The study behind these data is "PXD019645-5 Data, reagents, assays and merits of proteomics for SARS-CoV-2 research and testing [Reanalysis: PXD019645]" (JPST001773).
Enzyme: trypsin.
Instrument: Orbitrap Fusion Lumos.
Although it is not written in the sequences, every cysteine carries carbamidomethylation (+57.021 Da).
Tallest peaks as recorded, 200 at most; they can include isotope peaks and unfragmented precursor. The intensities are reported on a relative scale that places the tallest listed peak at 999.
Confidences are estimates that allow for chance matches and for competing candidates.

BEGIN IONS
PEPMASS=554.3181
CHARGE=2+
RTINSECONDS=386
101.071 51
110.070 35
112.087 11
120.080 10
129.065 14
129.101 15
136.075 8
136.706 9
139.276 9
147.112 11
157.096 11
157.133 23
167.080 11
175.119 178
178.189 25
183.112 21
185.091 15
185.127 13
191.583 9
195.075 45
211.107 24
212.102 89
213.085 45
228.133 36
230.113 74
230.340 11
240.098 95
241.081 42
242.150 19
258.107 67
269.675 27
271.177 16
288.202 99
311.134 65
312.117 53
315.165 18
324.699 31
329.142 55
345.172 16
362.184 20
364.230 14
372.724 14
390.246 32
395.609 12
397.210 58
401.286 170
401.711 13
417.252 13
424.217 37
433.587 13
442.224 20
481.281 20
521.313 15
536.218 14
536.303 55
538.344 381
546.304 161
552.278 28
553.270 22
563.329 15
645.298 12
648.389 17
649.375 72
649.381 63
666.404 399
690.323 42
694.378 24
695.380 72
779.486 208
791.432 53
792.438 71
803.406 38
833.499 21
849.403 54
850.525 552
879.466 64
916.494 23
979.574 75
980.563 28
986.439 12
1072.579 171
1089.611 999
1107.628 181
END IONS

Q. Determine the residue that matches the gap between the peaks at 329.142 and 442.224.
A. The distance between the peaks is 113.082, which fits the residue mass of leucine or isoleucine (L/I), 113.084.

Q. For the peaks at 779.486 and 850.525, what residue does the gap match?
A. The peaks are 71.039 apart, matching alanine (A) with residue mass 71.037.

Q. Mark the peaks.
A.
m/z 175.119: y1 +R
m/z 288.202: y2 +I
m/z 401.286: y3 +L
m/z 538.344: y4 +H
m/z 269.675: y4^2
m/z 666.404: y5 +Q
m/z 779.486: y6 +L
m/z 390.246: y6^2
m/z 850.525: y7 +A
m/z 979.574: y8 +E
m/z 258.107: b2 +QE
m/z 329.142: b3 +A
m/z 442.224: b4 +L
m/z 271.177: y2-17
m/z 521.313: y4-17
m/z 649.375: y5-17
m/z 833.499: y7-17
m/z 417.252: y7-17^2
m/z 481.281: y8-18^2
m/z 240.098: b2-18
m/z 241.081: b2-17
m/z 311.134: b3-18
m/z 312.117: b3-17
m/z 424.217: b4-18
m/z 552.278: b5-18
m/z 690.323: b6-17
m/z 345.172: b6-18^2
m/z 803.406: b7-17
m/z 401.711: b7-18^2
m/z 916.494: b8-17
m/z 101.071: a1
m/z 230.113: a2
m/z 1107.628: parent
m/z 157.133: internal-AL-28
m/z 185.127: internal-AL
m/z 242.150: internal-LQ
m/z 364.230: internal-HLI
m/z 110.070: Imm-H
m/z 112.087: Imm-R-17

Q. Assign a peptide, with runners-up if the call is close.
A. {"QEALQHLIR": "confident, 99%"}

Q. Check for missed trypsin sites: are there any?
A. Count: 0.